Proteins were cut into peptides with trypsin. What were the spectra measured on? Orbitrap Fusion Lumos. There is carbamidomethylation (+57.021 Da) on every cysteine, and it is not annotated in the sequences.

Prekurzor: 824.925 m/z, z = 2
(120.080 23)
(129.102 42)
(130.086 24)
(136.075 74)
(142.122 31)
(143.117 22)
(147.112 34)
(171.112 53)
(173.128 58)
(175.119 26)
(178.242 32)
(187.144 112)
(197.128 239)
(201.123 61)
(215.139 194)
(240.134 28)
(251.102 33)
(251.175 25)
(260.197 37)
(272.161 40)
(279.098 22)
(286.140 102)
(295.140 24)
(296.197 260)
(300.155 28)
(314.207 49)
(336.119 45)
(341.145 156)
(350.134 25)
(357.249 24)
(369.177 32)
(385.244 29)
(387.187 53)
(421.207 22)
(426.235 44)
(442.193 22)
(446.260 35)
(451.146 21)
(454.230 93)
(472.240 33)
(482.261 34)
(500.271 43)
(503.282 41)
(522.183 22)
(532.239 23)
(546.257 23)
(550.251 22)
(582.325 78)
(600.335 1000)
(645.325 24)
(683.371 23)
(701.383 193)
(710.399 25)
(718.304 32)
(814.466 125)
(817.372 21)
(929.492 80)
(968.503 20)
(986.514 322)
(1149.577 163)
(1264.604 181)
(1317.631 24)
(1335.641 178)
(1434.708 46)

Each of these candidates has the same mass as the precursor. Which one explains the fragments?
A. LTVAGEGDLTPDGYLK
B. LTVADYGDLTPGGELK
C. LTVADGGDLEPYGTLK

B; LTVADYGDLTPGGELK. Matched b and y ions per candidate: 8 for A, 17 for B and 10 for C.

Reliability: very high
Marked peaks: y1-H2O+ (129.102); y1-NH3+ (130.086); immonium Y (136.075); int(VA-CO) (143.117); y1+ (147.112); int(VA) (171.112); int(TV-CO) (173.128); a2+ (187.144); b2-H2O+ (197.128); int(TV) (201.123); b2+ (215.139); int(DY-CO) (251.102); y2+ (260.197); int(TVA) (272.161); int(DY) (279.098); int(VAD) (286.140); b3-H2O+ (296.197); int(GEL) (300.155); b3+ (314.207); int(DYG) (336.119); int(PGGE) (341.145); int(ADY) (350.134); a4+ (357.249); b4+ (385.244); int(TVAD) (387.187); y4+ (446.260); int(DYGD) (451.146); int(PGGEL) (454.230); b5-H2O+ (482.261); b5+ (500.271); y5+ (503.282); y6-H2O+ (582.325); y6+ (600.335); b6-H2O+ (645.325); y7-H2O+ (683.371); y7+ (701.383); y8+ (814.466); b8-H2O+ (817.372); y9+ (929.492); y10-H2O+ (968.503); y10+ (986.514); y11+ (1149.577); y12+ (1264.604); y13-H2O+ (1317.631); y13+ (1335.641); y14+ (1434.708)